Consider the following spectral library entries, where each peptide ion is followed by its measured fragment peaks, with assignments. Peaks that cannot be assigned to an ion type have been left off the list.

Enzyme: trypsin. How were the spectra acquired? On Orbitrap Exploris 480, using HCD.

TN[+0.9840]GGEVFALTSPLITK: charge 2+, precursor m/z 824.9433
BEGIN PEAKS
102.055 , 4 = immonium E
115.050 , 4 = int GG
120.081 , 4 = immonium F
129.102 , 13 = y1-H2O
130.086 , 4 = y1-NH3
147.113 , 11 = y1
187.071 , 4 = int GE
189.086 , 4 = a2
201.123 , 5 = int EV-CO
211.145 , 3 = int PL
217.081 , 10 = b2
229.119 , 3 = int EV
230.077 , 4 = int N[+0.9840]GG
244.093 , 18 = int GGE
248.160 , 15 = y2
274.103 , 6 = b3
286.139 , 5 = int GEV
313.113 , 5 = b4-H2O
331.124 , 9 = b4
343.161 , 10 = int GGEV
359.119 , 9 = int N[+0.9840]GGE
361.243 , 7 = y3
399.224 , 4 = int LTSP
432.173 , 7 = a5
442.156 , 21 = b5-H2O
460.167 , 30 = b5
531.239 , 11 = a6
541.224 , 14 = b6-H2O
559.235 , 17 = b6
571.381 , 31 = y5
658.413 , 23 = y6
688.290 , 7 = b7-H2O
706.304 , 7 = b7
759.328 , 3 = b8-H2O
759.465 , 39 = y7
777.339 , 7 = b8
815.933 , 4 = precursor-H2O^2
872.549 , 41 = y8
943.582 , 64 = y9
1072.646 , 4 = y10-H2O
1090.651 , 100 = y10
1189.719 , 30 = y11
1318.769 , 6 = y12
1375.779 , 4 = y13
1432.809 , 7 = y14
END PEAKS
ID confidence: very strong